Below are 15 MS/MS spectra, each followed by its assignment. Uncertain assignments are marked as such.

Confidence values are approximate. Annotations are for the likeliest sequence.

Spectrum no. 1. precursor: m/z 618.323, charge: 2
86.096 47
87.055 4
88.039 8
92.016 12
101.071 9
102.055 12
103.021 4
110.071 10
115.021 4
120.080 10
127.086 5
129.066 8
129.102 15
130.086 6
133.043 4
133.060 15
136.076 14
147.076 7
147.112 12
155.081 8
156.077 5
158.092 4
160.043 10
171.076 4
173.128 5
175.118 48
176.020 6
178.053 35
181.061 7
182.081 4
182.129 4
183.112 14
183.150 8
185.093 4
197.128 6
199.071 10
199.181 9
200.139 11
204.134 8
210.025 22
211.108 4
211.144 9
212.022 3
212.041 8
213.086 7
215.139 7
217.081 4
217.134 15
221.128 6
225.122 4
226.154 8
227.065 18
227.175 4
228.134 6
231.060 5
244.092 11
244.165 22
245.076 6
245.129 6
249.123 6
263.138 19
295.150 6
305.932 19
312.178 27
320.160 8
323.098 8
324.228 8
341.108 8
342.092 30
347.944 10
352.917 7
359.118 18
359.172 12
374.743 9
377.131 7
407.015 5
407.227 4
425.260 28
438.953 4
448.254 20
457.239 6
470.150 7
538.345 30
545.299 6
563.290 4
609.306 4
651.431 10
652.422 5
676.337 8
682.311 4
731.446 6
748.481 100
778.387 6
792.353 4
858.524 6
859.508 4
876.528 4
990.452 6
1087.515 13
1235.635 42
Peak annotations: 175.118 -> y1+ +R; 312.178 -> y2+ +H; 425.260 -> y3+ +I; 538.345 -> y4+ +L; 651.431 -> y5+ +L; 748.481 -> y6+ +P; 374.743 -> y6++; 245.076 -> b2+ +ED; 158.092 -> y1-NH3+; 295.150 -> y2-NH3+; 859.508 -> y7-NH3+; 227.065 -> b2-H2O+; 342.092 -> b3-H2O+; 470.150 -> b4-H2O+; 102.055 -> a1+; 217.081 -> a2+; 1235.635 -> prec+; 324.228 -> int PLL; 359.118 -> int DDQ; 86.096 -> immonium L/I; 88.039 -> immonium D; 101.071 -> immonium Q; 110.071 -> immonium H
Possible peptides:
#1 EDDQPLLIHR [near certain]
PTMs: none | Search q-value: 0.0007 | From protein: Piwi-like protein 2 (Piwil2, Q8CDG1) | Neutral mass: 1234.631 Da

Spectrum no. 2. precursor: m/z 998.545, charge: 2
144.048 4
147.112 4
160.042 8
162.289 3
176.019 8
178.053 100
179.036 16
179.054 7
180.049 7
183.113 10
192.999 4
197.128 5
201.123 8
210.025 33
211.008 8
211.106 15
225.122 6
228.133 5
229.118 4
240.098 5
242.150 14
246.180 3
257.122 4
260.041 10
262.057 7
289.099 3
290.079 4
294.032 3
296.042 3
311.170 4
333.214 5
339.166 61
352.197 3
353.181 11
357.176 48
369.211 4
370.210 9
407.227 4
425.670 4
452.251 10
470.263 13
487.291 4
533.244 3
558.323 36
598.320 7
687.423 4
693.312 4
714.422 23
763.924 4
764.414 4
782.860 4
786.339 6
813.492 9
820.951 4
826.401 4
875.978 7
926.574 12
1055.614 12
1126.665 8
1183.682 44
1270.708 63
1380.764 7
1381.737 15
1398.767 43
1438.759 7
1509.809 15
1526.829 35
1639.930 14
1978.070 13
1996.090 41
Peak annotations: 147.112 -> y1+ +K; 246.180 -> y2+ +V; 333.214 -> y3+ +S; 558.323 -> y6+ +PGA; 714.422 -> y7+ +R; 813.492 -> y8+ +V; 926.574 -> y9+ +L; 1055.614 -> y10+ +E; 1126.665 -> y11+ +A; 1183.682 -> y12+ +G; 1270.708 -> y13+ +S; 1398.767 -> y14+ +Q; 1526.829 -> y15+ +Q; 763.924 -> y15++; 1639.930 -> y16+ +L; 229.118 -> b2+ +EV; 357.176 -> b3+ +Q; 470.263 -> b4+ +L; 598.320 -> b5+ +Q; 1438.759 -> b13+; 1380.764 -> y14-H2O+; 1381.737 -> y14-NH3+; 1509.809 -> y15-NH3+; 875.978 -> y17-NH3++; 211.106 -> b2-H2O+; 339.166 -> b3-H2O+; 452.251 -> b4-H2O+; 201.123 -> a2+; 1996.090 -> prec+; 228.133 -> int VQ; 242.150 -> int QL; 257.122 -> int QQ; 370.210 -> int QLQ
Possible peptides:
#1 EVQLQQSGAELVRPGASVK [near certain]
PTMs: none | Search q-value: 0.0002 | Neutral mass: 1995.075 Da | Termini: one end was not made by the enzyme

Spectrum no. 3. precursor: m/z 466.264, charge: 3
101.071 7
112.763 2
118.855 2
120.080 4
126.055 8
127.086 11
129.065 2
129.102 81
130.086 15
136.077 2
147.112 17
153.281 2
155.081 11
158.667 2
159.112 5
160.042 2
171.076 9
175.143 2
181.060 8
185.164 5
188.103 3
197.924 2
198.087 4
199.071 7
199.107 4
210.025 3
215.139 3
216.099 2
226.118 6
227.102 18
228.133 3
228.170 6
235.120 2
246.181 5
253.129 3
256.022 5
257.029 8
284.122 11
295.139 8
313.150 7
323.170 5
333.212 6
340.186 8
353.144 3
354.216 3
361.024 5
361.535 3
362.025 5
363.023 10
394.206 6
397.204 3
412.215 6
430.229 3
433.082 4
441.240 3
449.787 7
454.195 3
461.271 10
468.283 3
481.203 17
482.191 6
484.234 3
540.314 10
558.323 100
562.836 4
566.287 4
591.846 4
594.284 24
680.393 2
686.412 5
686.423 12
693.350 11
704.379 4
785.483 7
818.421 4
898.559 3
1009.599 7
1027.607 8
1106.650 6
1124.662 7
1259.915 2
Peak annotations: 147.112 -> y1+ +K; 246.181 -> y2+ +V; 333.212 -> y3+ +S; 461.271 -> y5+ +GA; 558.323 -> y6+ +P; 686.423 -> y7+ +K; 785.483 -> y8+ +V; 898.559 -> y9+ +L; 449.787 -> y9++; 1027.607 -> y10+ +E; 1124.662 -> y11+ +P; 562.836 -> y11++; 216.099 -> b2+ +QS; 129.102 -> y1-H2O+; 130.086 -> y1-NH3+; 228.170 -> y2-H2O+; 540.314 -> y6-H2O+; 1009.599 -> y10-H2O+; 1106.650 -> y11-H2O+; 198.087 -> b2-H2O+; 199.071 -> b2-NH3+; 353.144 -> b4-NH3+; 481.203 -> b5-H2O+; 482.191 -> b5-NH3+; 594.284 -> b6-H2O+; 693.350 -> b7-H2O+; 101.071 -> a1+; 188.103 -> a2+; 127.086 -> int GP-CO; 129.065 -> int GA; 155.081 -> int GP; 199.107 -> int PE-CO; 226.118 -> int PGA; 227.102 -> int PE; 284.122 -> int GPE; 313.150 -> int PGAS; 340.186 -> int PEL; 397.204 -> int GPEL; 412.215 -> int PGASV
Possible peptides:
#1 QSGPELVKPGASVK [near certain]
PTMs: none | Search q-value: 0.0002 | Neutral mass: 1395.770 Da | Termini: one end was not made by the enzyme

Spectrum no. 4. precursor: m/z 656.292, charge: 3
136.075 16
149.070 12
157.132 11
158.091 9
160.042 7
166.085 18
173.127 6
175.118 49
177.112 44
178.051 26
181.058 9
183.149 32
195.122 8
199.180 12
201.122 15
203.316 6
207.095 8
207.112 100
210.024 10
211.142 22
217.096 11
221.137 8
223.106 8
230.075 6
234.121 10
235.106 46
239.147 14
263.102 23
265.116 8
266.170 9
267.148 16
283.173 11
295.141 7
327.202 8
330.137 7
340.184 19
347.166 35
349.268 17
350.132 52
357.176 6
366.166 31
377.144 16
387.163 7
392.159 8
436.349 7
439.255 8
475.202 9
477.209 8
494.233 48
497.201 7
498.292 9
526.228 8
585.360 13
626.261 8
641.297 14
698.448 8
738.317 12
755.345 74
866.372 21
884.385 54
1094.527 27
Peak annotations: 175.118 -> y1+ +R; 347.166 -> y3+ +GD; 494.233 -> y4+ +F; 641.297 -> y5+ +F; 755.345 -> y6+ +N; 884.385 -> y7+ +E; 1094.527 -> y9+ +PL; 235.106 -> b2+ +SF; 350.132 -> b3+ +D; 497.201 -> b4+ +F; 158.091 -> y1-NH3+; 330.137 -> y3-NH3+; 477.209 -> y4-NH3+; 738.317 -> y6-NH3+; 866.372 -> y7-H2O+; 217.096 -> b2-H2O+; 626.261 -> b5-H2O+; 207.112 -> a2+; 183.149 -> int PL-CO; 211.142 -> int PL; 230.075 -> int GGD; 263.102 -> int FD; 267.148 -> int FF-CO; 295.141 -> int FF; 340.184 -> int PLE; 357.176 -> int LEN; 377.144 -> int FGGD
Possible peptides:
#1 SFDFFGGDPLENFFGDR [near certain]
PTMs: none | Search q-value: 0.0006 | From protein: DnaJ homolog subfamily B member 3 (Dnajb3, O35723) | Neutral mass: 1965.854 Da | Termini: one end was not made by the enzyme

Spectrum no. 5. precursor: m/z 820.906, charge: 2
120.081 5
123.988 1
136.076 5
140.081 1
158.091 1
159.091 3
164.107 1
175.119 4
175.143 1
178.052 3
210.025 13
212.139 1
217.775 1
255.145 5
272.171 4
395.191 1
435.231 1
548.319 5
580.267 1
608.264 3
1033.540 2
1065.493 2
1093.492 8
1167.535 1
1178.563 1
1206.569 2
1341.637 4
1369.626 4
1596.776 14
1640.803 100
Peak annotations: 175.119 -> y1+ +R; 272.171 -> y2+ +P; 435.231 -> y3+ +Y; 548.319 -> y4+ +I; 1033.540 -> y8+; 608.264 -> b6+; 1093.492 -> b10+; 1206.569 -> b11+ +I; 1369.626 -> b12+ +Y; 158.091 -> y1-NH3+; 255.145 -> y2-NH3+; 1167.535 -> y9-NH3+; 580.267 -> a6+; 1065.493 -> a10+; 1341.637 -> a12+; 1640.803 -> prec+; 136.076 -> immonium Y; 159.091 -> immonium W
Possible peptides:
#1 TGQGLEWIGEIYPR + a sodium ion in place of a proton (+21.982 Da) (site open) [toss-up]
Neutral mass: 1639.797 Da

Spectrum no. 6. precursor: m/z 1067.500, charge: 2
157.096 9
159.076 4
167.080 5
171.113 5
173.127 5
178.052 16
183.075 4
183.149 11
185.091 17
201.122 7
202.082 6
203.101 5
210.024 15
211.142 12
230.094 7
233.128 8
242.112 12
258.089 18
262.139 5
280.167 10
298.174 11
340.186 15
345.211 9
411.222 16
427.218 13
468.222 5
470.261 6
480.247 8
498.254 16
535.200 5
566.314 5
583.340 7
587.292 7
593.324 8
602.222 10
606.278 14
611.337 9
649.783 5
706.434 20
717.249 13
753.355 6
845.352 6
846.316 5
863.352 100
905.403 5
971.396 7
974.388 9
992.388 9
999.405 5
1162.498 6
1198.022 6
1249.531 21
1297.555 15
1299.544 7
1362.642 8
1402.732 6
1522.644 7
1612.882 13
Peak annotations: 262.139 -> y2+ +DK; 863.352 -> y7+; 992.388 -> y8+ +E; 1162.498 -> y10+ +GL; 1249.531 -> y11+ +S; 1522.644 -> y13+ +C(+57.02)L; 185.091 -> b2+ +SP; 298.174 -> b3+ +L; 427.218 -> b4+ +E; 498.254 -> b5+ +A; 611.337 -> b6+ +L; 846.316 -> y7-NH3+; 974.388 -> y8-H2O+; 167.080 -> b2-H2O+; 280.167 -> b3-H2O+; 480.247 -> b5-H2O+; 593.324 -> b6-H2O+; 753.355 -> b7-H2O+; 157.096 -> a2+; 470.261 -> a5+; 583.340 -> a6+; 171.113 -> int GL; 173.127 -> int LS-CO; 183.149 -> int PL-CO; 201.122 -> int LS; 211.142 -> int PL; 230.094 -> int PC(+57.02)-CO; 258.089 -> int PC(+57.02); 340.186 -> int PLE; 411.222 -> int PLEA; 602.222 -> int PC(+57.02)TQD; 717.249 -> int PC(+57.02)TQDD
Possible peptides:
#1 SPLEALC(+57.02)LSGLEPC(+57.02)TQDDK via the M+1 peak [near certain]
PTMs: carbamidomethylation on C7 and carbamidomethylation on C14 | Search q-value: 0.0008 | Neutral mass: 2132.985 Da (M+1 peak)

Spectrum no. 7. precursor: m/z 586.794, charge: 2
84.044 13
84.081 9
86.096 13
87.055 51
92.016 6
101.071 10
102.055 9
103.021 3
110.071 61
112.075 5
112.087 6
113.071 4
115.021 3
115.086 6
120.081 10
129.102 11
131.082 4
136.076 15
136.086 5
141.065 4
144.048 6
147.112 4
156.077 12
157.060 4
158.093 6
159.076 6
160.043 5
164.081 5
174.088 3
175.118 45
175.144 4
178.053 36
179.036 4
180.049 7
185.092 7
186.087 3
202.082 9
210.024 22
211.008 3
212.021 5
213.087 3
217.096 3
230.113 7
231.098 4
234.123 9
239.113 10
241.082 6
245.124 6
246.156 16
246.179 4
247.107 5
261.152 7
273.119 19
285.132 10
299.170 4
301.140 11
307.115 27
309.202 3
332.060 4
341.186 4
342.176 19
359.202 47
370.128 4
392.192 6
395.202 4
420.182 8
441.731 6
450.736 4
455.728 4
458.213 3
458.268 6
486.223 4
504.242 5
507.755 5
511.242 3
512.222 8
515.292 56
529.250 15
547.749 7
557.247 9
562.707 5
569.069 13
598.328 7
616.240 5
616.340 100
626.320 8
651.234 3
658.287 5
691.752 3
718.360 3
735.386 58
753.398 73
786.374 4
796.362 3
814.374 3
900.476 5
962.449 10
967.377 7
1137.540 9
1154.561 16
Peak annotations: 175.118 -> y1+ +R; 359.202 -> y3+ +PS; 458.268 -> y4+ +V; 515.292 -> y5+ +G; 616.340 -> y6+ +T; 753.398 -> y7+ +H; 900.476 -> y8+ +F; 450.736 -> y8++; 507.755 -> y9++ +N; 159.076 -> b2+ +AS; 273.119 -> b3+ +N; 420.182 -> b4+ +F; 557.247 -> b5+ +H; 658.287 -> b6+ +T; 814.374 -> b8+ +GV; 158.093 -> y1-NH3+; 342.176 -> y3-NH3+; 598.328 -> y6-H2O+; 735.386 -> y7-H2O+; 441.731 -> y8-H2O++; 141.065 -> b2-H2O+; 796.362 -> b8-H2O+; 131.082 -> a2+; 245.124 -> a3+; 392.192 -> a4+; 529.250 -> a5+; 174.088 -> int SN-CO; 185.092 -> int PS; 202.082 -> int SN; 239.113 -> int HT; 285.132 -> int FH; 395.202 -> int HTGV; 87.055 -> immonium N; 110.071 -> immonium H; 112.087 -> immonium R-NH3; 120.081 -> immonium F
Possible peptides:
#1 ASNFHTGVPSR [likely]
Neutral mass: 1171.573 Da

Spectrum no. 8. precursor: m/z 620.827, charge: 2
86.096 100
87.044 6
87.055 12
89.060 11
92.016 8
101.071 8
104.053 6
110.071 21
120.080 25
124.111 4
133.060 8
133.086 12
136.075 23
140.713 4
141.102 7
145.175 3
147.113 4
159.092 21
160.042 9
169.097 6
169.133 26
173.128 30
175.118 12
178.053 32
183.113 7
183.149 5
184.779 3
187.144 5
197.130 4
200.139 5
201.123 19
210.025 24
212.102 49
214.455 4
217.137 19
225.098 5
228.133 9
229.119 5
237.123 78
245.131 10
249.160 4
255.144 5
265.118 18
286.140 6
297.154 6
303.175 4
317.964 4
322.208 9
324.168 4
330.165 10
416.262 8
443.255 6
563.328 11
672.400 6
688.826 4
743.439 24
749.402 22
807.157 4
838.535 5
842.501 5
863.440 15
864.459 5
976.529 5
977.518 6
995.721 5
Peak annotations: 175.118 -> y1+ +R; 303.175 -> y2+ +Q; 416.262 -> y3+ +L; 563.328 -> y4+ +F; 749.402 -> y5+ +W; 863.440 -> y6+ +N; 976.529 -> y7+ +L; 265.118 -> b2+ +TY; 237.123 -> a2+; 200.139 -> int LN-CO; 228.133 -> int LN; 86.096 -> immonium L/I; 87.055 -> immonium N; 101.071 -> immonium Q; 120.080 -> immonium F; 136.075 -> immonium Y; 159.092 -> immonium W
Possible peptides:
#1 TYLNWFLQR [very likely]
PTMs: none | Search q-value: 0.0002 | Neutral mass: 1239.639 Da

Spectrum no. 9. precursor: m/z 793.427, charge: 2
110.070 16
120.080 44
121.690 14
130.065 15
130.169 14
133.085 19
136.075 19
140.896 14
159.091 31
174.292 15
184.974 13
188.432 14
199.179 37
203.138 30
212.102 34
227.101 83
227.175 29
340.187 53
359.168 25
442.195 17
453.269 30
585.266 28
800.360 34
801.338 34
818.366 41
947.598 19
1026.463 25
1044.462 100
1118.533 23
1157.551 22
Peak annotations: 203.138 -> y2+ +IA; 818.366 -> b7+; 1044.462 -> b9+ +PE; 1157.551 -> b10+ +I; 212.102 -> b2-H2O+; 442.195 -> b4-H2O+; 800.360 -> b7-H2O+; 801.338 -> b7-NH3+; 1026.463 -> b9-H2O+; 199.179 -> int IL-CO; 227.101 -> int EP; 227.175 -> int IL; 340.187 -> int PEI; 453.269 -> int PEIL; 585.266 -> int PNFPE; 120.080 -> immonium F
Possible peptides:
#1 QTTEPNFPEILLIA [very likely]
PTMs: none | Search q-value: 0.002 | From protein: Unconventional myosin-VIIa (Myo7a, P97479) | Neutral mass: 1584.839 Da | Termini: one end was not made by the enzyme

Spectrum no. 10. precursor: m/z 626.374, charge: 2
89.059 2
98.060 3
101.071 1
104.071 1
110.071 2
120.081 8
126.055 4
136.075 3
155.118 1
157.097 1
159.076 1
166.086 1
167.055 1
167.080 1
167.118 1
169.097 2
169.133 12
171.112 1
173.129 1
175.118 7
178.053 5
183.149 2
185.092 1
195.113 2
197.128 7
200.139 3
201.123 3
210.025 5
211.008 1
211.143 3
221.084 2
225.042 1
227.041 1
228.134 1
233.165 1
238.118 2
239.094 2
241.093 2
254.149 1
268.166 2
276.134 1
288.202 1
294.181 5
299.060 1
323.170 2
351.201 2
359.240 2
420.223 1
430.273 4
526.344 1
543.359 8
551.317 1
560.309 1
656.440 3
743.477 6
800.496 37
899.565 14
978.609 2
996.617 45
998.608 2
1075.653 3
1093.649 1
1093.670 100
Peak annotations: 175.118 -> y1+ +R; 288.202 -> y2+ +I; 359.240 -> y3+ +A; 430.273 -> y4+ +A; 543.359 -> y5+ +L; 656.440 -> y6+ +I; 743.477 -> y7+ +S; 800.496 -> y8+ +G; 899.565 -> y9+ +V; 996.617 -> y10+ +P; 1093.670 -> y11+ +P; 159.076 -> b2+ +AS; 978.609 -> y10-H2O+; 1075.653 -> y11-H2O+; 238.118 -> b3-H2O+; 228.134 -> a3+; 157.097 -> int VG; 167.080 -> int SP-H2O; 167.118 -> int PP-CO; 169.133 -> int PV-CO; 173.129 -> int SI-CO; 185.092 -> int SP; 195.113 -> int PP; 197.128 -> int PV; 201.123 -> int SI; 254.149 -> int PVG; 294.181 -> int PPV; 351.201 -> int PPVG; 551.317 -> int PPVGSI
Possible peptides:
#1 ASPPVGSILAAIR [near certain]
PTMs: none | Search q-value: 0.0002 | From protein: Triokinase/FMN cyclase (Tkfc, Q8VC30) | Neutral mass: 1250.733 Da | Termini: one end was not made by the enzyme

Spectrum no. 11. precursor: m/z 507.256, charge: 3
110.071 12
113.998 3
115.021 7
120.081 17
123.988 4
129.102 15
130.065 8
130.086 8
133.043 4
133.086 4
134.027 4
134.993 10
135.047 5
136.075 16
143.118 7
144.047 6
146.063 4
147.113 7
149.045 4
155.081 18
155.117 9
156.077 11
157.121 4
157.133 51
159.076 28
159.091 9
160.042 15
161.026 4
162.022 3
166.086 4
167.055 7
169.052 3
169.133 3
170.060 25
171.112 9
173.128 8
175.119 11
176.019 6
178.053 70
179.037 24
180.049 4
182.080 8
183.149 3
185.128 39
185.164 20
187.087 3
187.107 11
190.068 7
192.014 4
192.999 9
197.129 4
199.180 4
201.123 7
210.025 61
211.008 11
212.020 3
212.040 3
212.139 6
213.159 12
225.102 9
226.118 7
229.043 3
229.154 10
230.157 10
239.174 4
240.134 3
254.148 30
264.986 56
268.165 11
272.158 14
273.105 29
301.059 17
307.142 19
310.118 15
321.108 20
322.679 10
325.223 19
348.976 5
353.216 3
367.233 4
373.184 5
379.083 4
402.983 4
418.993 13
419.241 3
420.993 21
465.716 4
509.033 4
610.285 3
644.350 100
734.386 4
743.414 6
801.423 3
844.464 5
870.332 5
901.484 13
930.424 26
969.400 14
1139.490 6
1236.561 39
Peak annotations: 147.113 -> y1+ +K; 307.142 -> y2+ +C(+57.02); 870.332 -> y7+; 969.400 -> y8+ +V; 1139.490 -> y10+ +GI; 1236.561 -> y11+ +P; 185.128 -> b2+ +AI; 129.102 -> y1-H2O+; 130.086 -> y1-NH3+; 157.133 -> a2+; 133.043 -> immonium C(cam)
Possible peptides:
#1 AIVPGIVQNSPDC(+57.02)K with a sodium ion in place of a proton (+21.982 Da) (unlocalised) [toss-up]
Neutral mass: 1518.746 Da

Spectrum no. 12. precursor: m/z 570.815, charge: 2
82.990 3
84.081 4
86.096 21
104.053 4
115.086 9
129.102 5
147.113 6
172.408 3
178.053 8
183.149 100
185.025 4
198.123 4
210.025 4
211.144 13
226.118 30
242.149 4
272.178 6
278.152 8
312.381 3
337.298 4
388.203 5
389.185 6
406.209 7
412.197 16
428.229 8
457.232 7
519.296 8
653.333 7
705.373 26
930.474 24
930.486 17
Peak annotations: 147.113 -> y1+ +K; 278.152 -> y2+ +M; 406.209 -> y3+ +Q; 519.296 -> y4+ +I; 705.373 -> y5+ +W; 930.486 -> y7+ +PQ; 211.144 -> b2+ +PI; 129.102 -> y1-H2O+; 388.203 -> y3-H2O+; 389.185 -> y3-NH3+; 457.232 -> y7-NH3++; 183.149 -> a2+; 198.123 -> int PQ-CO; 226.118 -> int PQ; 242.149 -> int IQ; 412.197 -> int PQW; 428.229 -> int QWI; 84.081 -> immonium K-NH3; 86.096 -> immonium L/I; 104.053 -> immonium M
Possible peptides:
#1 PIPQWIQMK [near certain]
PTMs: none | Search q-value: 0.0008 | From protein: Large ribosomal subunit protein eL39-like (Rpl39l, Q9CQD0) | Neutral mass: 1139.615 Da

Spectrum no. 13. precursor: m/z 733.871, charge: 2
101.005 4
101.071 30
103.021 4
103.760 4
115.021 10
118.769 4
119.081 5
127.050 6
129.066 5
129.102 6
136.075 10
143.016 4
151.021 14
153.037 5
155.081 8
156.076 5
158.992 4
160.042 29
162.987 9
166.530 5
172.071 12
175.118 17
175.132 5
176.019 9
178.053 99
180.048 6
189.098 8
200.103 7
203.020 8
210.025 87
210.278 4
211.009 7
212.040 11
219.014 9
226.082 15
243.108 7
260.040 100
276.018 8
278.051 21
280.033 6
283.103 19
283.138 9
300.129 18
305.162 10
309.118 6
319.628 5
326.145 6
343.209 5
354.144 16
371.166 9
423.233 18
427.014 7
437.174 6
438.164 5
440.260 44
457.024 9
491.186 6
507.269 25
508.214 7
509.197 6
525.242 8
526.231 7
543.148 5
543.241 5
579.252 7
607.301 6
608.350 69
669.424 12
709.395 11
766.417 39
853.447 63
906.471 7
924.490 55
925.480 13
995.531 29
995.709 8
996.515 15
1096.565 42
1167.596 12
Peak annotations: 175.118 -> y1+ +R; 343.209 -> y3+ +PA; 440.260 -> y4+ +P; 608.350 -> y6+ +PA; 709.395 -> y7+ +T; 766.417 -> y8+ +G; 853.447 -> y9+ +S; 924.490 -> y10+ +A; 995.531 -> y11+ +A; 1096.565 -> y12+ +T; 1167.596 -> y13+ +A; 172.071 -> b2+ +GN; 300.129 -> b3+ +Q; 371.166 -> b4+ +A; 423.233 -> y4-NH3+; 906.471 -> y10-H2O+; 283.103 -> b3-NH3+; 354.144 -> b4-NH3+; 525.242 -> b6-H2O+; 526.231 -> b6-NH3+; 101.071 -> immonium Q
Possible peptides:
#1 GNQATAASGTPAPPAR [near certain]
PTMs: none | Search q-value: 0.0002 | From protein: Y-box-binding protein 2 (Ybx2, Q9Z2C8) | Neutral mass: 1465.727 Da | Termini: one end was not made by the enzyme

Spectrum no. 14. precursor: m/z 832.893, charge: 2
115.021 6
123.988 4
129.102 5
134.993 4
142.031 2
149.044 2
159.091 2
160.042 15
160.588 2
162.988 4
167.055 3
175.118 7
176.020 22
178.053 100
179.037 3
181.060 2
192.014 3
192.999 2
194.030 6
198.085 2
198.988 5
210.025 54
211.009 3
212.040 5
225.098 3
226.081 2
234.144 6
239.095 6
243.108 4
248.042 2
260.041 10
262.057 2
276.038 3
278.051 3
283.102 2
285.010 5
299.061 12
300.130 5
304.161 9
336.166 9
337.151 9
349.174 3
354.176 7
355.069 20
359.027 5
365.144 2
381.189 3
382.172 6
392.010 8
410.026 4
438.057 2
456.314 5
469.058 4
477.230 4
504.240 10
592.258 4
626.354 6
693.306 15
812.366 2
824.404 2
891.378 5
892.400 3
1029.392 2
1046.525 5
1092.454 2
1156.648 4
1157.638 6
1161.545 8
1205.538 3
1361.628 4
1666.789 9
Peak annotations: none
Possible peptides: no reliable match
Neutral mass: 1663.771 Da

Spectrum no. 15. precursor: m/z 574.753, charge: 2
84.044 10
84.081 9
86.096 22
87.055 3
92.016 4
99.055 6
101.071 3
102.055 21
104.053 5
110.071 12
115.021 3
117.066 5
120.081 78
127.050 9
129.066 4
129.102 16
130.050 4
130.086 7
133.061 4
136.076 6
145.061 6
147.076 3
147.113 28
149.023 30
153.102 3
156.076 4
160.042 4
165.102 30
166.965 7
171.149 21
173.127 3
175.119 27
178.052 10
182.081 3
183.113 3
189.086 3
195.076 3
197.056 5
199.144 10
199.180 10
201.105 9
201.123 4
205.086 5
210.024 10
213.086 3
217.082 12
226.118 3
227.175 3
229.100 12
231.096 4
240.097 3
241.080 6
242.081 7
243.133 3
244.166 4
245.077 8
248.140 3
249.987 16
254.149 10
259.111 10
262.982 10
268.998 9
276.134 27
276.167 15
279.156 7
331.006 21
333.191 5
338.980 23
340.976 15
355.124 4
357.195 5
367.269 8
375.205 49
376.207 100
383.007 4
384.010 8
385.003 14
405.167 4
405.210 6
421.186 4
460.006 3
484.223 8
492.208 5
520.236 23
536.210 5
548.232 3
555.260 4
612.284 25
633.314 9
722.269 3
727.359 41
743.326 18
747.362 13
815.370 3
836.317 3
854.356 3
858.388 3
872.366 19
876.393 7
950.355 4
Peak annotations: 175.119 -> y1+ +R; 484.223 -> y4+ +GHD; 555.260 -> y5+ +A; 612.284 -> y6+ +G; 743.326 -> y7+ +M; 872.366 -> y8+ +E; 276.134 -> b2+ +FQ; 536.210 -> b4+ +EM; 854.356 -> y8-H2O+; 492.208 -> y9-NH3++; 259.111 -> b2-NH3+; 248.140 -> a2+; 84.044 -> immonium E-H2O; 101.071 -> immonium Q; 102.055 -> immonium E; 104.053 -> immonium M; 110.071 -> immonium H; 120.081 -> immonium F
Possible peptides:
#1 FQEMGAGHDR via the M+1 peak [near certain]
PTMs: none | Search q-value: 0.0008 | From protein: PAS domain-containing serine/threonine-protein kinase (Pask, Q8CEE6) | Neutral mass: 1147.491 Da (M+1 peak)

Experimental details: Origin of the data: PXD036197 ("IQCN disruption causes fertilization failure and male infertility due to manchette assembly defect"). Organism: Mus musculus. The study examines how loss of the IQ-motif protein IQCN causes sperm head defects and fertilization failure. Calmodulin was immunoprecipitated from testes of wild-type and Iqcn knockout mice (two per group) and co-precipitated proteins were quantified label-free by LC-MS to find calmodulin-binding proteins altered by IQCN loss. Proteolytic enzyme: trypsin. The peptides were measured on Q Exactive HF. Peaks come from MaxQuant's processed lists, in which most multiply charged fragments are given as 1+.